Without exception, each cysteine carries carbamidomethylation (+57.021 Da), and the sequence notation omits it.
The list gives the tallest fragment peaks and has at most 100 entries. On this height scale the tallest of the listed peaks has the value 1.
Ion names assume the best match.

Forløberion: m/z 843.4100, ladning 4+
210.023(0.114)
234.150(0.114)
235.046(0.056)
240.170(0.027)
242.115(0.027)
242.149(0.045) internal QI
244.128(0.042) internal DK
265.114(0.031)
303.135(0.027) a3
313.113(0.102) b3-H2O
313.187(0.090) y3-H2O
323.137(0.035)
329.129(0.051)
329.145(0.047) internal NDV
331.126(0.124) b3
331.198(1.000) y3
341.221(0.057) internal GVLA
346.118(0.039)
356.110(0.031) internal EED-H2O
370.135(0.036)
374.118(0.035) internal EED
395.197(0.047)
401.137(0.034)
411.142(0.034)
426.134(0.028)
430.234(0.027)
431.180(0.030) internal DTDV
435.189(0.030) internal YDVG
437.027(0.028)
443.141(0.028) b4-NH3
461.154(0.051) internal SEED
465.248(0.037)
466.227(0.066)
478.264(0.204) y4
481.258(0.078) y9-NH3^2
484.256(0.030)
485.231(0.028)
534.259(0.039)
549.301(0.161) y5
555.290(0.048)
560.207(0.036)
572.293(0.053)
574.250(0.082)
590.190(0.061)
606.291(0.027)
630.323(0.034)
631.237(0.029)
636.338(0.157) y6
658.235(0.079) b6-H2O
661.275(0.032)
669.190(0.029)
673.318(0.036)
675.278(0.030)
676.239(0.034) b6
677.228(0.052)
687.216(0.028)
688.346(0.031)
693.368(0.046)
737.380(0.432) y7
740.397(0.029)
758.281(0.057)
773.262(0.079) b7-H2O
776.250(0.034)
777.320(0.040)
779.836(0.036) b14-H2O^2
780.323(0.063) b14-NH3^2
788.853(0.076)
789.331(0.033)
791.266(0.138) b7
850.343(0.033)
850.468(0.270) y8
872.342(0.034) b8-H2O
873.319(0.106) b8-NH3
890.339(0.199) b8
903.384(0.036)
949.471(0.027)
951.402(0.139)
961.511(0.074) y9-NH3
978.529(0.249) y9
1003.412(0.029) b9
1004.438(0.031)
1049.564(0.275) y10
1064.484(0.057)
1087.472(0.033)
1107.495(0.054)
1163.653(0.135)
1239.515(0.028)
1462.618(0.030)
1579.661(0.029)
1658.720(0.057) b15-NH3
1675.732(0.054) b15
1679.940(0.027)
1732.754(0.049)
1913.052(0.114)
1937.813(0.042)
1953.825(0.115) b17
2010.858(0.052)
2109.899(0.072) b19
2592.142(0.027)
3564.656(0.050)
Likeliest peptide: NSEEDTDVITDKNDVYDVGVLAQITSAFPSK
Confidence in the match: 99%
Modified residues: none | Calculated monoisotopic mass: 3369.6100 Da | Precursor mass error: +0.3 ppm | Share of listed intensity explained: 62% | Cleavages seen: 16 of 30 | Protein match: Lon protease homolog, mitochondrial (PIM1, P36775) | Location: 229-259 | Taxon: Saccharomyces cerevisiae | Observed mass: 3369.611 Da | Residues the ladder does not order: N1-E3, E4-T6, T10-V15, Y16-D17, V18-G19, V20-L21, P29-K31

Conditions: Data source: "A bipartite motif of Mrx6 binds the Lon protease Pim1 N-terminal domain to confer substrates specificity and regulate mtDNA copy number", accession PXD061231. Sample origin: Saccharomyces cerevisiae. Sample details: material: mitochondria. Digestion enzyme: trypsin. The instrument was impact II. These are deconvoluted peaks, so an ion of higher charge, the precursor included, can appear at its 1+ m/z.